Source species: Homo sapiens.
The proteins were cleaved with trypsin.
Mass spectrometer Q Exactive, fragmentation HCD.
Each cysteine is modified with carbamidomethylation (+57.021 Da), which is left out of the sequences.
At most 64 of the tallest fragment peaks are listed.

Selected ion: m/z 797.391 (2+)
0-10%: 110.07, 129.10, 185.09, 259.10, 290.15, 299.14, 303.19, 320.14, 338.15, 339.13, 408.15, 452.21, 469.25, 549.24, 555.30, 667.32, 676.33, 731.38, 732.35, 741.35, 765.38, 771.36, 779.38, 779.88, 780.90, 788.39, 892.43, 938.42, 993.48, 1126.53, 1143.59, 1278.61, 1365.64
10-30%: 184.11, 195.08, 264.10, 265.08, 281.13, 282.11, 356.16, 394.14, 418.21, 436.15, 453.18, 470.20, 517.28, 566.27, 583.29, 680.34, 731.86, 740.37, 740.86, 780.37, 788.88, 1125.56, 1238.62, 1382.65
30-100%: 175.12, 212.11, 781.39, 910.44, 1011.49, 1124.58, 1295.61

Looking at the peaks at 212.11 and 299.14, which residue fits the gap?
The spacing of 87.03 matches serine (S), whose residue mass is 87.03.

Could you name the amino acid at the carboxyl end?
R, that is, arginine.

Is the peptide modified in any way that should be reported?
No, nothing to report.

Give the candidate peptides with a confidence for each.
NPSGNLTETYVQDR
Probability correct: 99%
Other possibilities: n/a

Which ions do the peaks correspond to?
y1 (175.12); y2 (290.15); y3 (418.21); y4 (517.28); y5 (680.34); y6 (781.39); y7 (910.44); y8 (1011.49); y9 (1124.58); y10 (1238.62); y13++ (740.37); b2 (212.11); b3 (299.14); b4 (356.16); b5 (470.20); b6 (583.29); y7-H2O (892.43); y8-H2O (993.48); y11-NH3 (1278.61); y12-NH3 (1365.64); y13-NH3++ (731.86); b2-NH3 (195.08); b3-H2O (281.13); b3-NH3 (282.11); b4-H2O (338.15); b4-NH3 (339.13); b5-NH3 (453.18); b6-NH3 (566.27); b7-NH3 (667.32); a2 (184.11); a6 (555.30); precursor-H2O++ (788.39); precursor-NH3++ (788.88); internal PSGNL (469.25)

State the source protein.
Filamin-A (FLNA, P21333), residues 1299 to 1312.

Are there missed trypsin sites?
The peptide contains none.